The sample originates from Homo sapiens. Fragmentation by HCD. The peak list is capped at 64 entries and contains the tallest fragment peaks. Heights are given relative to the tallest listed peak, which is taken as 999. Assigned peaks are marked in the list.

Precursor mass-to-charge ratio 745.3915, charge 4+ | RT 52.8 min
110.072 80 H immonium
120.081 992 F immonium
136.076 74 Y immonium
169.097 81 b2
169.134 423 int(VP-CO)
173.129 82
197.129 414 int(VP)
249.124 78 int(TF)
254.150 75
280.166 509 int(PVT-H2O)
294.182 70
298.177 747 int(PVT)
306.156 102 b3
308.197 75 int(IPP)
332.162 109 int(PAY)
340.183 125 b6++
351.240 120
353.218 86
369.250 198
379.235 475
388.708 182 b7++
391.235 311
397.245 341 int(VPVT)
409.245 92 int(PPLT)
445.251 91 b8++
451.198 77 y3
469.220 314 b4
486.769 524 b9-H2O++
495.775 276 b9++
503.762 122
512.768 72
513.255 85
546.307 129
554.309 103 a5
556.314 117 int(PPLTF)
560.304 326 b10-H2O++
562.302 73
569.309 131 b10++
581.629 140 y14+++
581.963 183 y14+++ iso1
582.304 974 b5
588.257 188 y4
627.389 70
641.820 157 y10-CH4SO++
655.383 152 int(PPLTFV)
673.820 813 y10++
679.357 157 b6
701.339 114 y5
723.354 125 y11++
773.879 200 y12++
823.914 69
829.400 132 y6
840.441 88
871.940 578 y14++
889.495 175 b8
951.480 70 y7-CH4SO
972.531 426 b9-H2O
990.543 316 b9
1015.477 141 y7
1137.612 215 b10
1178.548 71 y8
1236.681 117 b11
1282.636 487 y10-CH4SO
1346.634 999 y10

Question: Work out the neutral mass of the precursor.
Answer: Take the m/z, subtract 1.00728, multiply what remains by 4, and you get 2977.537 Da.

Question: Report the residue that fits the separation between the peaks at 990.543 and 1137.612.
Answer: The match is phenylalanine (F): gap 147.069, residue mass 147.068.

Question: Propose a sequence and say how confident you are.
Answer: PAHYIPPLTFVPVTVPAYWQIHM(+15.99)ER (confidence 0.99)

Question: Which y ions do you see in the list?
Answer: y3, y4, y5, y6, y7, y8, y10, y11, y12 and y14.